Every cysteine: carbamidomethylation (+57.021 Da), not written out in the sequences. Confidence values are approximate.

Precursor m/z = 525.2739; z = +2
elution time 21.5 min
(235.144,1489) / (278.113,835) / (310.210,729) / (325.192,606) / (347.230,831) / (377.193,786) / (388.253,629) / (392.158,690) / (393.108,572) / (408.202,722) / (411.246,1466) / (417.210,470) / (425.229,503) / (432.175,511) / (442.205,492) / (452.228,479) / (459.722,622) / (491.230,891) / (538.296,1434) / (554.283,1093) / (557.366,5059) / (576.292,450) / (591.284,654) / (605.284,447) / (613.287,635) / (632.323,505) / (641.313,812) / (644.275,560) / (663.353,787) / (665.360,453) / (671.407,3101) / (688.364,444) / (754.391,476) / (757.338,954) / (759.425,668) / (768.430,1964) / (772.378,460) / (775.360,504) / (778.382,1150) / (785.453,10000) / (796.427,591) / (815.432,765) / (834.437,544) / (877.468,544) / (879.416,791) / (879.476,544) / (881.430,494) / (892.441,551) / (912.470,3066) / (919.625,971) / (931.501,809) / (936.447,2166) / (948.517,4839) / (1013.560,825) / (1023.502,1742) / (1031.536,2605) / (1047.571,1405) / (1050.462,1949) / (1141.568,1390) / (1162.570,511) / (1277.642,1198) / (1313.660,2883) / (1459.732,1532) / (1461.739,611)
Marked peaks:
388.253  y3
663.353  y5
778.382  y6
879.416  y7
936.447  y8
775.360  b7
459.722  y8-H2O^2
644.275  b6-H2O
Assignment: LGTDM[Oxidation]QIQK 90%
Modified residues: oxidation on M5
Elemental formula: C43H76N12O16S
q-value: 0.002
Observed mass: 1048.533 Da
Residues whose order the peaks leave open: M5-Q6, Q8-K9
Probable second peptide in the scan: VYNNPIVTK/2 at m/z 524.30, with y3 347.230, y5 557.366, y6 671.407, y7 785.453, y8 948.517

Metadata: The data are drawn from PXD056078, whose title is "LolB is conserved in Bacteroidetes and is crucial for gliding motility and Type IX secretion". Species: Flavobacterium johnsoniae. Outer membrane fractions of Flavobacterium johnsoniae wild type and lolA1 or lolB1 deletion strains grown in rich CYE medium were compared by label-free proteomics. The aim was to see which outer membrane proteins and lipoproteins, especially gliding and Type IX secretion components, depend on LolA1 and LolB1. Digested with trypsin. The mass spectrometer used for acquisition was timsTOF Pro.